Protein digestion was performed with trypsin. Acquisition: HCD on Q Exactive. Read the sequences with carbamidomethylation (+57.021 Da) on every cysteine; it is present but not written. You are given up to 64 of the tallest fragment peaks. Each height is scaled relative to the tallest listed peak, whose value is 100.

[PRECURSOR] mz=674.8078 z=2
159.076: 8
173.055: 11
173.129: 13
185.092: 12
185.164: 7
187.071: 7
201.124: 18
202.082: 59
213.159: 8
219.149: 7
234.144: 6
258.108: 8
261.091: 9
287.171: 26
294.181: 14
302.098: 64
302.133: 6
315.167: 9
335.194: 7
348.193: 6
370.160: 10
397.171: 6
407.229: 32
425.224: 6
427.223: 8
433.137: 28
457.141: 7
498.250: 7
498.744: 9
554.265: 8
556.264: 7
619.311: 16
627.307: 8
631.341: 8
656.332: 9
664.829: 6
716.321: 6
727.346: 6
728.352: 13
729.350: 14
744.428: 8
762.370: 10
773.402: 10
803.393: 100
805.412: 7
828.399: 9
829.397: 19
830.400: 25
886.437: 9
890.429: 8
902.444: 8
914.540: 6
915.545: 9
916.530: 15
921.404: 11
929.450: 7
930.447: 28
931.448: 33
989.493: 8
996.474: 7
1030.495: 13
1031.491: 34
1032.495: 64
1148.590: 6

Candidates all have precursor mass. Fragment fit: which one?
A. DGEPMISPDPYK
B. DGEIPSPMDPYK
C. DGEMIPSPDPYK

C. b and y ion matches: 4 for A, 3 for B and 6 for C.

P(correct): 99%
Fragment assignments:
173.055 → b2
302.098 → b3
397.171 → PSPD internal
407.229 → y3
433.137 → b4
619.311 → y5
803.393 → y7
1030.495 → y9-NH3